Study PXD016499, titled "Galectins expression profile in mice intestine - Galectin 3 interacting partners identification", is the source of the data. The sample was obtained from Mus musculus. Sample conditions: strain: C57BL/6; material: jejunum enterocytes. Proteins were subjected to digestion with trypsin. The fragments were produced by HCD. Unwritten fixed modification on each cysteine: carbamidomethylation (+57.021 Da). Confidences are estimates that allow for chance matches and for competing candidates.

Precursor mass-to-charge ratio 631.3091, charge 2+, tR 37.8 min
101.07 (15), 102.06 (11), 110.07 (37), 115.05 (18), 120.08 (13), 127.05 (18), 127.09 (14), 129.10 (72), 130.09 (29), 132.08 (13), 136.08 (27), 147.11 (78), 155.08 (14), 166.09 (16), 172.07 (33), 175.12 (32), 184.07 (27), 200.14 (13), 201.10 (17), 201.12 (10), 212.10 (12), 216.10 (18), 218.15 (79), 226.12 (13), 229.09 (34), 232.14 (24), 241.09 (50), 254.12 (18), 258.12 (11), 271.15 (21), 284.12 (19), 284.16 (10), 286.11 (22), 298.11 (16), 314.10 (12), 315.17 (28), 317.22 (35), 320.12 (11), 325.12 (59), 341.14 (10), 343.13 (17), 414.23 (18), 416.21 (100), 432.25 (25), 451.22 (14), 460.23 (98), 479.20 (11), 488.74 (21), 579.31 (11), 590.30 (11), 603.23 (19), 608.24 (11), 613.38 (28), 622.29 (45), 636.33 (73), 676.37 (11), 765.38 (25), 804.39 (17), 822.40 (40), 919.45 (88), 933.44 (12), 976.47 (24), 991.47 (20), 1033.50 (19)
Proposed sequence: QSIEM(ox)QLPGDK
Confidence in the match: 0.99
Other contenders: none close
Modified residues: oxidation on M5; Elemental formula: C52H88N14O20S; Monoisotopic mass: 1260.6020 Da; Share of listed intensity explained: 20%; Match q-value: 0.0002; From protein: Sucrase-isomaltase, intestinal (Mgam, A0A571BF69); Residues: 774-784; Organism: Mus musculus; Residues whose order the peaks leave open: Q1-S2, M5-L7, P8-D10
Annotation:
m/z 101.07: a1
m/z 102.06: imm E
m/z 129.10: y1-18
m/z 130.09: y1-17
m/z 147.11: y1
m/z 216.10: b2
m/z 416.21: y4
m/z 804.39: y7
m/z 933.44: y8
Probable second peptide in the scan: GGGGGGPGEGFDVAK, charge 2, m/z 631.29; its peaks: b2 115.05, b3 172.07, y2 218.15, b4 229.09, b5 286.11, y3 317.22, b6 343.13, y4 432.25, y5 579.31, y6 636.33, y7 765.38, y8 822.40, y9 919.45, y10 976.47, y11 1033.50